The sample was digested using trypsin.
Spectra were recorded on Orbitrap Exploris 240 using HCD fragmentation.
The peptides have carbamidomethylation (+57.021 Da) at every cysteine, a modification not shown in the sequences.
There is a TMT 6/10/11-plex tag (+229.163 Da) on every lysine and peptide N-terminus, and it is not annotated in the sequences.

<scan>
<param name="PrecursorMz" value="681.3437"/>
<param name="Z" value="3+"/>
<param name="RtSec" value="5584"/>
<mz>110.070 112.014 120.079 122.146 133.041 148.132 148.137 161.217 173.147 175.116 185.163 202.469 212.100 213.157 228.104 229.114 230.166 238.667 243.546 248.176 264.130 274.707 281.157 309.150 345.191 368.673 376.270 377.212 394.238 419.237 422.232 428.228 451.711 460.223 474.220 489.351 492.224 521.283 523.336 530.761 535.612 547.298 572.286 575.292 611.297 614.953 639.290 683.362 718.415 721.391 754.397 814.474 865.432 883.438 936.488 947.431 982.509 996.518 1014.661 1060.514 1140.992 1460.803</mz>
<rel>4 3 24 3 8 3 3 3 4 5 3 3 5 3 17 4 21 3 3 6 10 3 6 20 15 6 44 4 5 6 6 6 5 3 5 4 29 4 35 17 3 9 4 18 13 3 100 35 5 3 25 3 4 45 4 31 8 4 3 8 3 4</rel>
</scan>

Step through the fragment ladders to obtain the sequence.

Precursor at m/z 681.3437 and 3+, hence neutral mass 2041.009 Da.

The y series goes from the C-terminus, and its starting value is water plus a proton (19.018):
y1 376.270: +357.252 = K(+229.16)
y2 523.336: +147.066 = F
y3 683.362: +160.026 = C(+57.02)
y4 754.397: +71.035 = A
y5 883.438: +129.041 = E
y6 982.509: +99.071 = V
From the last y ion to the intact peptide (MH+): 1059.51 = an unresolved gap

b ladder (N-terminus first), start = proton (1.007):
b1 345.191: +344.184 = perhaps D, after taking off the terminal +229.16
b2 492.224: +147.033 = M(+15.99)
b3 639.290: +147.066 = F
b 947.431: +308.141 = an unresolved gap
b 1060.514: +113.083 = L/I

Sequence with mass gaps: {344.184}M[Oxidation]F{308.141}LVEACFK. Any L could be I.

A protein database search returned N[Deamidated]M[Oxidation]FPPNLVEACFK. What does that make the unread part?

Gap 344.184 -> [TMT6plex]-N[Deamidated] (344.190)
Gap 308.141 -> PPN (308.148)
Calculated mass 2041.042 Da; observed 2041.009 Da.

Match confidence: 99%
Peak assignments: 120.079: immonium F, 133.041: immonium C(cam), 185.163: LV-CO internal, 212.100: PN internal, 213.157: LV internal, 229.114: VE internal, 230.166: tag ion, 309.150: PPN internal, 345.191: b1, 376.270: y1, 422.232: PPNL internal, 428.228: b2-CH4SO, 492.224: b2, 523.336: y2, 575.292: b3-CH4SO, 611.297: a3, 639.290: b3, 683.362: y3, 754.397: y4, 865.432: y5-H2O, 883.438: y5, 947.431: b6, 982.509: y6, 996.518: b7-CH4SO, 1060.514: b7